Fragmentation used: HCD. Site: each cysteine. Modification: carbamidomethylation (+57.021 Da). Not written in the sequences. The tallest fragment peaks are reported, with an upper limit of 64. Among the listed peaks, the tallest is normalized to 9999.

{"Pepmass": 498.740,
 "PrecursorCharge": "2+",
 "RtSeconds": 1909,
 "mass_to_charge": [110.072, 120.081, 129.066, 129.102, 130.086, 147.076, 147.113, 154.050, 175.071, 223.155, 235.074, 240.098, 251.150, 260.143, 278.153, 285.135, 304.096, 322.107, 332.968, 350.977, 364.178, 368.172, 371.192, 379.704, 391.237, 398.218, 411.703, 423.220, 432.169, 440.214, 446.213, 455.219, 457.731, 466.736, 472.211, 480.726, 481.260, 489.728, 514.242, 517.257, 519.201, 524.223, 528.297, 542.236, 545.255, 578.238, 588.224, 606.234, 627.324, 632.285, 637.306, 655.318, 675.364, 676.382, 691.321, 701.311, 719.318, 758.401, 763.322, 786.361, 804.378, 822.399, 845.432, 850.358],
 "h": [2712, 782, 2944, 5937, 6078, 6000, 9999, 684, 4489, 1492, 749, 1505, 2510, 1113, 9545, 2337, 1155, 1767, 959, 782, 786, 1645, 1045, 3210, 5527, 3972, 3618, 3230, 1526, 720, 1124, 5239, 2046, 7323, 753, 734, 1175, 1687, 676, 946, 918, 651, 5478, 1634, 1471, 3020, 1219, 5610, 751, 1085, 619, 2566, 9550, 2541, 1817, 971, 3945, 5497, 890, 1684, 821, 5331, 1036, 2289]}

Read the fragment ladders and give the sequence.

Precursor record: m/z 498.740 | charge 2+ | neutral mass 995.465 Da.

y-ion series, C-terminus onward, starting at 19.018 (water plus a proton):
y1 147.113: +128.095 = K
y2 278.153: +131.040 = M
y3 391.237: +113.084 = L/I
y4 528.297: +137.060 = H
y5 675.364: +147.067 = F
y6 822.399: +147.035 = M(+15.99)
From the final y ion to the whole peptide (MH+): 174.07 = possibly S + S

b ladder, read from the N-terminal end, beginning with a proton (1.007):
b2 175.071: +174.064 = possibly S + S
b3 322.107: +147.036 = M(+15.99)
b5 606.234: +284.127 = maybe F + H; order not shown
b6 719.318: +113.084 = L/I
b7 850.358: +131.040 = M
Last b ion to MH+ minus water: 128.10 = K

So far the sequence reads [174.064]M[+15.9949]FHLMK, with masses in place of the unread parts. Read L as L or I.

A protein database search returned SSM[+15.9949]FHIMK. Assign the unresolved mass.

SS accounts for the 174.064 gap (calc. 174.064).
Whole peptide: calculated 995.457 Da, measured 995.465.

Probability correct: 90%
Ion assignments: 147.113 is y1 | 675.364 is y5 | 278.153 is y2 | 466.736 is p-64^2+ | 130.086 is y1-17 | 147.076 is a2 | 129.102 is y1-18 | 606.234 is b5 | 391.237 is y3 | 758.401 is y6-64 | 528.297 is y4 | 822.399 is y6 | 455.219 is y7^2+ | 175.071 is b2 | 398.218 is internal FHI | 719.318 is b6 | 411.703 is y6^2+ | 423.220 is y7-64^2+ | 379.704 is y6-64^2+ | 578.238 is a5 | 110.072 is immonium H | 655.318 is b6-64 | 251.150 is internal HI | 285.135 is internal FH | 850.358 is b7 | 691.321 is a6 | 322.107 is b3 | 489.728 is p-18^2+ | 786.361 is b7-64 | 542.236 is b5-64 | 432.169 is internal M[+15.9949]FH | 223.155 is internal HI-28 | 545.255 is internal M[+15.9949]FHI | 588.224 is b5-18 | 304.096 is b3-18 | 446.213 is y7-18^2+ | 260.143 is y2-18 | 845.432 is y7-64 | 701.311 is b6-18 | 519.201 is internal SM[+15.9949]FH | 120.081 is immonium F | 235.074 is internal SM[+15.9949]